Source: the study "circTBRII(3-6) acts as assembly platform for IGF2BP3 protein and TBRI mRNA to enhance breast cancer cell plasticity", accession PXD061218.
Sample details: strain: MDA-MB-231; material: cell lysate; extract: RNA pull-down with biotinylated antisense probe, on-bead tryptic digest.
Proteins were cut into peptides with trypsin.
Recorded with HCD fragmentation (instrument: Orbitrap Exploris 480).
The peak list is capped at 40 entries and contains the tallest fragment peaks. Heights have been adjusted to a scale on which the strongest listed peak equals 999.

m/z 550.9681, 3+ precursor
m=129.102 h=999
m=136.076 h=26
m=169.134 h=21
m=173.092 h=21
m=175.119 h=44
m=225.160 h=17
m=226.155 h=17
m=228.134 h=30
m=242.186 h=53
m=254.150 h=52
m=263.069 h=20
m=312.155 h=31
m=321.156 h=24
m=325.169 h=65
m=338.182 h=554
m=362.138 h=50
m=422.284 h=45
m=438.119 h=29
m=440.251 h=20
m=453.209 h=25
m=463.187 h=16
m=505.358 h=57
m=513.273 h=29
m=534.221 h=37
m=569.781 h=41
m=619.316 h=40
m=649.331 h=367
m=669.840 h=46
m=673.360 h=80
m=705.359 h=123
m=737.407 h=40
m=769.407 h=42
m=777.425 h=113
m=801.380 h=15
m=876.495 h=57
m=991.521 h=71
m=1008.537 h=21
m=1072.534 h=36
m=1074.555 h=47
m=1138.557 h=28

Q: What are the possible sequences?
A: IKATVM(ox)DVKPVDYR
How sure: 0.99
Lower-ranked matches: none

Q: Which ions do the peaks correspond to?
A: y1 +R (175.119); y2 +Y (338.182); y3 +D (453.209); y5 +PV (649.331); y5^2 (325.169); y6 +K (777.425); y7 +V (876.495); y8 +D (991.521); y9 +M(ox) (1138.557); y9^2 (569.781); y10^2 +V (619.316); y11^2 +T (669.840); y12^2 +A (705.359); y13^2 +K (769.407); y13^3 (513.273); b2 +IK (242.186); y2-NH3 (321.156); y9-CH4SO (1074.555); y12-CH4SO^2 (673.360); y13-CH4SO^2 (737.407); b2-NH3 (225.160); AT internal (173.092); KP internal (226.155); M(ox)D internal (263.069); PVD internal (312.155); VM(ox)D internal (362.138); DVKP internal (440.251); TVM(ox)D internal (463.187); imm(Y) (136.076)